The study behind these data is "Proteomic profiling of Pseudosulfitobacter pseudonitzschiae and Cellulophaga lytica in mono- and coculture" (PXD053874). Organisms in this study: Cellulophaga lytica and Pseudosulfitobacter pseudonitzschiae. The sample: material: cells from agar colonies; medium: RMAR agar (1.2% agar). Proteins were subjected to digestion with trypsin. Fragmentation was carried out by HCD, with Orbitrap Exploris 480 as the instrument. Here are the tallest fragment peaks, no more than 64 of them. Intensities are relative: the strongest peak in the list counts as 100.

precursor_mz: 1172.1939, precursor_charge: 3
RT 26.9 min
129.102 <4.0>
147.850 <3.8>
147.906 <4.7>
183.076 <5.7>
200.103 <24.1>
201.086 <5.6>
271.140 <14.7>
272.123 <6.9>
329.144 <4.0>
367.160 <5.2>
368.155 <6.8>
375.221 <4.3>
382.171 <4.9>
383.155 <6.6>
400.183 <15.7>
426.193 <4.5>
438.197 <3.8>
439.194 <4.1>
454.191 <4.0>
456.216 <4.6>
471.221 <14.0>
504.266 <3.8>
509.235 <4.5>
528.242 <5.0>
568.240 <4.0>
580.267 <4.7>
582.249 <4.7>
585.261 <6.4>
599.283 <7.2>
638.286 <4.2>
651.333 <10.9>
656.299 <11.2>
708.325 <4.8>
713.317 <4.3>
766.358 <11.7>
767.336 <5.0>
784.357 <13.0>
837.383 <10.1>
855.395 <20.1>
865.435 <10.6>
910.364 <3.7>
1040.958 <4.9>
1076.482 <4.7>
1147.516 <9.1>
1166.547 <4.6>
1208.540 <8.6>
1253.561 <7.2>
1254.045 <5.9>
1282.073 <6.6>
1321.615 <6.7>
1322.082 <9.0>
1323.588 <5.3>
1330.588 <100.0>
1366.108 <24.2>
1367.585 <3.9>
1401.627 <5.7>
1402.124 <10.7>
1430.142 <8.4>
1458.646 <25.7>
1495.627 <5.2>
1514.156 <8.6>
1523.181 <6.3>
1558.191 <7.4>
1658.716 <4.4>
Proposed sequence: AQAEAQGGAAPGPDAAAGAEAKEGDDVEDVDFEEVK (prob. 99%)
Share of listed intensity explained: 84%
Ion assignments: 375.22 y3, 504.27 y4, 651.33 y5, 766.36 y6, 865.44 y7, 1323.59 y11, 1495.63 y13, 1040.96 y19++, 1076.48 y20++, 1147.52 y22++, 1253.56 y24++, 1282.07 y25++, 1330.59 y26++, 1366.11 y27++, 1401.63 y28++, 1430.14 y29++, 1458.65 y30++, 1558.19 y32++, 200.10 b2, 271.14 b3, 400.18 b4, 471.22 b5, 599.28 b6, 656.30 b7, 713.32 b8, 784.36 b9, 855.40 b10, 129.10 y1-H2O, 1321.62 y26-H2O++, 1322.08 y26-NH3++, 1514.16 y31-NH3++, 183.08 b2-NH3, 382.17 b4-H2O, 383.16 b4-NH3, 454.19 b5-NH3, 582.25 b6-NH3, 638.29 b7-H2O, 767.34 b9-NH3, 837.38 b10-H2O, 201.09 int. AE, 272.12 int. AEA, 329.14 int. QAE, 367.16 int. PGPD, 438.20 int. PGPDA, 509.24 int. PGPDAA, 1402.12 y28++ M+1